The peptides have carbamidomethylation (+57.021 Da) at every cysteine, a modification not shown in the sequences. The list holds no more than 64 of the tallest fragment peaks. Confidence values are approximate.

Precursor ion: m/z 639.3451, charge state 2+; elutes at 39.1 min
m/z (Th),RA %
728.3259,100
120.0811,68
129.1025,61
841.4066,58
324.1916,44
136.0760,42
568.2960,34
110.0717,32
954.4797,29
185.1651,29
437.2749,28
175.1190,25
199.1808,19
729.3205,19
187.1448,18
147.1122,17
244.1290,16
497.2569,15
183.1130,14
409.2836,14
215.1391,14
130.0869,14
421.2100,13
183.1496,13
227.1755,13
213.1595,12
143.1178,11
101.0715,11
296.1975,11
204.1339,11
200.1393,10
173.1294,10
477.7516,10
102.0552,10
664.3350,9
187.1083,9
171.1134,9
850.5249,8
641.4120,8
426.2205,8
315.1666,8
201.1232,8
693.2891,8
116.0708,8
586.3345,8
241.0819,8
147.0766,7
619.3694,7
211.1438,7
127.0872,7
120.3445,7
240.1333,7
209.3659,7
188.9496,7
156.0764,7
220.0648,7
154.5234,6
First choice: (pyro)-QVILLCAANHR
Match confidence: almost certain
PTMs: cyclisation to pyroglutamate on the N-terminus
Formula: C55H92N18O15S
Theoretical neutral mass: 1276.6710 Da
Precursor mass error: +3.6 ppm
Explained intensity: 48%
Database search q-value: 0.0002
Protein match: ATP synthase subunit alpha (atpA, B0MJ79)
Protein positions: 437-447
Taxon: Anaerostipes caccae
Residues the ladder does not order: Q1-I3, N9-H10
Peak annotations: y6 at 728.3259; y7 at 841.4066; b3 at 324.1916; y5 at 568.2960; Imm-H at 110.0717; internal-VI-CO at 185.1651; b4 at 437.2749; y1 at 175.1190; internal-IL-CO at 199.1808; y4 at 497.2569; a2 at 183.1130; a4 at 409.2836; y7 2+ at 421.2100; internal-IL at 227.1755; internal-VI at 213.1595; Imm-Q at 101.0715; a3 at 296.1975; y8 2+ at 477.7516; y3 at 426.2205

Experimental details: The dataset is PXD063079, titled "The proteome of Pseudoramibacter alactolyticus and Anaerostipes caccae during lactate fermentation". The study covers Anaerostipes caccae and Pseudoramibacter alactolyticus. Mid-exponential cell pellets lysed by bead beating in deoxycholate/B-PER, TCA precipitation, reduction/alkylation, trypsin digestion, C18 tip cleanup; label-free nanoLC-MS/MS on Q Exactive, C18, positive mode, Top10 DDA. Recorded for this sample: material: cells; time: mid-exponential phase. Digested with trypsin. Measured on Q Exactive (HCD).